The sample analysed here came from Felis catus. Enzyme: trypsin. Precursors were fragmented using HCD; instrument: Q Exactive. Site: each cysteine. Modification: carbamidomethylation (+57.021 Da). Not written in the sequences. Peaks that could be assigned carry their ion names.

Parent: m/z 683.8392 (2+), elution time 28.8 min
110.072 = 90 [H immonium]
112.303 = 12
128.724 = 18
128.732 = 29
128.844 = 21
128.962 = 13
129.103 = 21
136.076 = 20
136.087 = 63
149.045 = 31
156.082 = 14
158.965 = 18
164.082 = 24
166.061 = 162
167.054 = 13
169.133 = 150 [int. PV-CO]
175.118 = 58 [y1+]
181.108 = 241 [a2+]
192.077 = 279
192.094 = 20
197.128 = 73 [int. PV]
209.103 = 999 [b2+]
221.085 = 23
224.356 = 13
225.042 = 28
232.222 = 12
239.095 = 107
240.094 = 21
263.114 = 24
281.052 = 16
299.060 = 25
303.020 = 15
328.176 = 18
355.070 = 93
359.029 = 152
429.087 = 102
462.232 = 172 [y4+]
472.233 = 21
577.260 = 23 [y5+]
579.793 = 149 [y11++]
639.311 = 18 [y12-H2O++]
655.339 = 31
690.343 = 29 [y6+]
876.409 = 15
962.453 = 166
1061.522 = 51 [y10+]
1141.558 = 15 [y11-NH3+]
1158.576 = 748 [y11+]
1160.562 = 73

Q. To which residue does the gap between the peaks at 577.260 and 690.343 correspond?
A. The spacing comes out at 113.083. That corresponds to leucine or isoleucine (L/I), residue mass 113.084.

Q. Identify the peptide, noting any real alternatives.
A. AHPVSNAIDGTER 0.99

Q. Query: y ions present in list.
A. y1, y4, y5, y6, y10 and y11.

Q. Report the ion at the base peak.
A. The peak at m/z 209.103 is b2+: the first 2 residues (AH), charge 1+.

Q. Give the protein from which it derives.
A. Laminin subunit alpha 5 (LAMA5, A0ABI7WF80), residues 114 to 126.